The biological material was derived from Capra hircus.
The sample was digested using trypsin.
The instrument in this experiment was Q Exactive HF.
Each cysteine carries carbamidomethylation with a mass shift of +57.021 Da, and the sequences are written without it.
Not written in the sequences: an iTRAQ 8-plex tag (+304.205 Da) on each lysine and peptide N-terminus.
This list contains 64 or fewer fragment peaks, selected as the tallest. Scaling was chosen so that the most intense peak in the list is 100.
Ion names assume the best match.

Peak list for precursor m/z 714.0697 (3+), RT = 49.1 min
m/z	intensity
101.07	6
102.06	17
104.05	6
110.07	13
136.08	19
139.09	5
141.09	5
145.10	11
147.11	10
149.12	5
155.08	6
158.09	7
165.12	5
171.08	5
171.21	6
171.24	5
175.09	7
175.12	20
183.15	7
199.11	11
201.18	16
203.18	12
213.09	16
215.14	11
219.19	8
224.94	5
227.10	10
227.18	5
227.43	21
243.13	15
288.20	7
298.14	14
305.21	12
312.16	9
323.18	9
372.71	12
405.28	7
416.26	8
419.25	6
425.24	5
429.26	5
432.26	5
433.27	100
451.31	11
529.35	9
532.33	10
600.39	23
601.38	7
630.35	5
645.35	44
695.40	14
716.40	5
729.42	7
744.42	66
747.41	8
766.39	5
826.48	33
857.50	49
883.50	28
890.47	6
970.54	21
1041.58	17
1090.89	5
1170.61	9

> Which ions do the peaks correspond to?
[(101.07, "immonium Q"), (102.06, "immonium E"), (155.08, "GP internal"), (158.09, "y1-NH3"), (175.12, "y1"), (199.11, "PE-CO internal"), (213.09, "PD internal"), (215.14, "LE-CO internal"), (227.10, "PE internal"), (227.18, "IL internal"), (243.13, "LE internal"), (288.20, "y2"), (298.14, "PEA internal"), (312.16, "PDV internal"), (405.28, "a1"), (416.26, "y3"), (425.24, "PDVI internal"), (433.27, "b1"), (529.35, "y4"), (600.39, "y5"), (645.35, "b3"), (729.42, "y6"), (744.42, "b4"), (826.48, "y7"), (857.50, "b5"), (883.50, "y8"), (970.54, "y9"), (1041.58, "y10"), (1170.61, "y11")]

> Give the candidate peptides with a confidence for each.
QPDVILEASGPEAIQIR, 99%

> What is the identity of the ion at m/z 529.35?
The ion at m/z 529.35 is y4, corresponding to the last 4 residues (IQIR), charge 1+.

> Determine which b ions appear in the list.
b1, b3, b4 and b5.

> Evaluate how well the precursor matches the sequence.
Calculated m/z: 714.0687; error: +1.4 ppm.